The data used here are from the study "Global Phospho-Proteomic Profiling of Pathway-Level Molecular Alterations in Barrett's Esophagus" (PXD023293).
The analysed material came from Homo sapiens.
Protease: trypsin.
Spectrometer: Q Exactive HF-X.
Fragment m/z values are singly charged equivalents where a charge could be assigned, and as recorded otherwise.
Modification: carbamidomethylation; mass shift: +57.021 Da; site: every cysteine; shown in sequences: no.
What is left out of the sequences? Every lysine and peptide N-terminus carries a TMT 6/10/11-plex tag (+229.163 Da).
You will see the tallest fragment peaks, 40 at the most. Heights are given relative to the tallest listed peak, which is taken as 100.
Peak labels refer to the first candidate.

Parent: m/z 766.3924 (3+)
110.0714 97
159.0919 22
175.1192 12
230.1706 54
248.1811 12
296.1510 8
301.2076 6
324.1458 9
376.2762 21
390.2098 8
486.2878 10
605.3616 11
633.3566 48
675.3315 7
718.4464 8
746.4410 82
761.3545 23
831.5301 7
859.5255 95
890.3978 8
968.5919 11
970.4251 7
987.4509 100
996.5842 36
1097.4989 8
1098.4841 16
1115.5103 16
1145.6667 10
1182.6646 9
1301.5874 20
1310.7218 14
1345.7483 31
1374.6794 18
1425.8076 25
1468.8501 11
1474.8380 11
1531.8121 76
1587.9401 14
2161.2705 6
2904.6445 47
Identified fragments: 175.12 is y1+; 390.21 is y3+; 761.35 is y7+; 890.40 is y8+; 987.45 is y9+; 1115.51 is y10+; 1301.59 is y11+; 301.21 is b1+; 486.29 is b3+; 633.36 is b4+; 746.44 is b5+; 859.53 is b6+; 996.58 is b7+; 1182.66 is b8+; 1310.72 is b9+; 970.43 is y9-NH3+; 1097.50 is y10-H2O+; 1098.48 is y10-NH3+; 605.36 is a4+; 718.45 is a5+; 831.53 is a6+; 968.59 is a7+; 296.15 is HW-CO internal; 324.15 is HW internal; 110.07 is imm H; 159.09 is imm W; 230.17 is cleaved tag
Rank 1: AQGFLLHWQPEGGQEQSR [almost certain]
Elemental formula: C99[13C]4H154N29[15N]O30
Protein: Collagen alpha-1(VII) chain (COL7A1, Q02388)
Position in protein: 893-910
Stretches of unproven order: Q2-G3, G12-E15, Q16-S17